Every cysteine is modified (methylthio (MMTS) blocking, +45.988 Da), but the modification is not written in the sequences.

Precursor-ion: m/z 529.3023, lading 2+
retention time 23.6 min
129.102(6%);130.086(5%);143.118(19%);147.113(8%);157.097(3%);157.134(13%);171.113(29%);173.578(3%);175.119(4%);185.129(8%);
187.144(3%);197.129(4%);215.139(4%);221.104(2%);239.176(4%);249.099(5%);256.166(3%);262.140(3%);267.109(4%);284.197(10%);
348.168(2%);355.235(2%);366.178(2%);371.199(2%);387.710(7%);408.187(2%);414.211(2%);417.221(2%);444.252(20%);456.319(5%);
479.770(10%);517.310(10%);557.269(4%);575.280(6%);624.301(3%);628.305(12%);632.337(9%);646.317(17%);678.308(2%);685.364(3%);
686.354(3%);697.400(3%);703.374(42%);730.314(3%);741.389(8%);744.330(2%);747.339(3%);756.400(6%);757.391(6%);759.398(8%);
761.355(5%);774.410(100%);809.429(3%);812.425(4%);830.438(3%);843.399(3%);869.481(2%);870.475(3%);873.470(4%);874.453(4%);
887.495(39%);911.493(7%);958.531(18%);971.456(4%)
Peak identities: y(1)-H2O+ (129.102), y(1)-NH3+ (130.086), a(2)+ (143.118), y(1)+ (147.113), internal AI-CO (157.134), b(2)+ (171.113), internal AI (185.129), internal AIA (256.166), y(2)+ (262.140), b(3)+ (284.197), b(4)+ (355.235), y(7)++ (387.710), internal AADR (414.211), y(8)++ (444.252), y(9)++ (479.770), y(4)+ (517.310), y(5)+ (632.337), y(6)-H2O+ (685.364), y(6)-NH3+ (686.354), b(7)+ (697.400), y(6)+ (703.374), y(7)-H2O+ (756.400), y(7)-NH3+ (757.391), y(7)+ (774.410), y(8)-H2O+ (869.481), y(8)-NH3+ (870.475), y(8)+ (887.495), b(9)+ (911.493), y(9)+ (958.531)
Call: VAIAADRVDK
Certainty: 99%
Other possibilities: -
Mods: none | Formula: C45H80N14O15 | Calculated mass: 1056.5928 Da | Precursor error: -2.6 ppm | Explained intensity: 73% | Backbone bonds with an ion: 9 of 9 | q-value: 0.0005 | Specificity: one end was not made by the enzyme | Residues the ladder does not order: none

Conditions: The sample was obtained from Mus musculus. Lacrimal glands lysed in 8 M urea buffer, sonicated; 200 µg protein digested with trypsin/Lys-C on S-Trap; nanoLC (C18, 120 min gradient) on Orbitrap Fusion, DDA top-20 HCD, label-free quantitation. Sample details: material: lacrimal gland; strain: BALB/c; health: healthy control; time: 38 weeks of age; extract: urea lysate, S-Trap tryptic digest. Proteins were subjected to digestion with trypsin. Instrument: Orbitrap Fusion ETD, HCD.